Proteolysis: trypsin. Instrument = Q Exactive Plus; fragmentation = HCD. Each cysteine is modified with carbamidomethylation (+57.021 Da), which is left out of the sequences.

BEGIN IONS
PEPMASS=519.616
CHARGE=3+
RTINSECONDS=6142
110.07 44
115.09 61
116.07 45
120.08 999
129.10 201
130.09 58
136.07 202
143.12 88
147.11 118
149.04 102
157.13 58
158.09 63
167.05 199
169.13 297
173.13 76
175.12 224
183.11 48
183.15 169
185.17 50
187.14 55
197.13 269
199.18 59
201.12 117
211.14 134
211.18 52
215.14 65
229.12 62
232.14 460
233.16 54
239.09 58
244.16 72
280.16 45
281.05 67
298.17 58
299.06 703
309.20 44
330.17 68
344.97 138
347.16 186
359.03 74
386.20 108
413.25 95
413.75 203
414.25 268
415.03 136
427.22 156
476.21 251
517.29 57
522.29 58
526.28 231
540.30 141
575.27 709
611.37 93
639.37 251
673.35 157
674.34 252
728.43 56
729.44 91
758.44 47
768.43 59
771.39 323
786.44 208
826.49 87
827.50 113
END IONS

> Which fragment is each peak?
175.12 [y1 +R], 232.14 [y2 +G], 347.16 [y3 +D], 476.21 [y4 +E], 575.27 [y5 +V], 674.34 [y6 +V], 771.39 [y7 +P], 386.20 [y7^2+], 211.14 [b2 +IP], 540.30 [b5 +VTE], 639.37 [b6 +V], 786.44 [b7 +F], 158.09 [y1-17], 522.29 [b5-18], 768.43 [b7-18], 183.15 [a2], 611.37 [a6], 758.44 [a7], 169.13 [int(PV-28)], 173.13 [int(VT-28)], 183.11 [int(VT-18)], 197.13 [int(PV)], 201.12 [int(VT)], 229.12 [int(EV)], 280.16 [int(PVT-18)], 298.17 [int(PVT)], 427.22 [int(PVTE)], 526.28 [int(PVTEV)], 673.35 [int(PVTEVF)], 120.08 [imm. F]

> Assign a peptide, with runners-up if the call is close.
IPVTEVFPVVEDGR 0.99

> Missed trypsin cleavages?
Zero missed sites.

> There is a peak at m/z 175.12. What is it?
The ion at m/z 175.12 is y1, corresponding to the last residue (R), charge 1+.

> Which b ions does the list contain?
b2, b5, b6 and b7.